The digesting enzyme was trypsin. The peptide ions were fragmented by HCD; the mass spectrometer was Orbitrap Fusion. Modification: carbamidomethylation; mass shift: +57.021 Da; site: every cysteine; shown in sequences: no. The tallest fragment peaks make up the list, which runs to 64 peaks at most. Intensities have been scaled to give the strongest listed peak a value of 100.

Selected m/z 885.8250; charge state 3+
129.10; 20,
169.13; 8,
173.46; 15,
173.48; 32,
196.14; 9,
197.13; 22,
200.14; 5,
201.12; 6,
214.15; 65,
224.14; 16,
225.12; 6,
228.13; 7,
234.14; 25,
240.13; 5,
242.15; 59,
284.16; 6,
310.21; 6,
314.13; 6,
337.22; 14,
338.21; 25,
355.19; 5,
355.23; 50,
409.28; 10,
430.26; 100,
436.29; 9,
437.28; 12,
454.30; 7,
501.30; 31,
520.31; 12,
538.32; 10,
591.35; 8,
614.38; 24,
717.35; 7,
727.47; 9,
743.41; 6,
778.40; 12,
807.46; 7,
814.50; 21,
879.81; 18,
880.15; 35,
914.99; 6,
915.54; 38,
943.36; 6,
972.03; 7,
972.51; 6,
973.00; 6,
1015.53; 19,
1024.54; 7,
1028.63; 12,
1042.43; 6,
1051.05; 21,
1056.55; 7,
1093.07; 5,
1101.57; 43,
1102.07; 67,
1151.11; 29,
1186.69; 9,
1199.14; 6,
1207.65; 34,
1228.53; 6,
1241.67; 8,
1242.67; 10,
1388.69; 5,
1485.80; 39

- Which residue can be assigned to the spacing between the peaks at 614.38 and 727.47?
  Observed 113.09, residue mass 113.08, matched to leucine or isoleucine (L/I).

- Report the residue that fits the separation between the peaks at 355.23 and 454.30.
  Delta = 99.07; match: valine (V) (residue mass 99.07).

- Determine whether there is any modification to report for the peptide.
  No reportable modification.

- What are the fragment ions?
  234.14 is y2; 430.26 is y4; 501.30 is y5; 614.38 is y6; 727.47 is y7; 814.50 is y8; 915.54 is y9; 1028.63 is y10; 1186.69 is y12; 1485.80 is y15; 743.41 is y15 2+; 807.46 is y16 2+; 914.99 is y18 2+; 1015.53 is y20 2+; 1051.05 is y21 2+; 1101.57 is y22 2+; 1151.11 is y23 2+; 1207.65 is y24 2+; 242.15 is b2; 355.23 is b3; 454.30 is b4; 129.10 is y1-H2O; 1093.07 is y22-NH3 2+; 1199.14 is y24-NH3 2+; 224.14 is b2-H2O; 225.12 is b2-NH3; 337.22 is b3-H2O; 338.21 is b3-NH3; 436.29 is b4-H2O; 437.28 is b4-NH3; 538.32 is b5-NH3; 1024.54 is b10-H2O; 214.15 is a2; 879.81 is p-H2O 3+; 880.15 is p-NH3 3+; 169.13 is int(PV-CO); 197.13 is int(PV); 201.12 is int(VT); 284.16 is int(PVS); 1102.07 is y22 2+ M+1

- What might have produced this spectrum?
  QLLVTASNSQKPSDSALTSLLAPVSK, 99%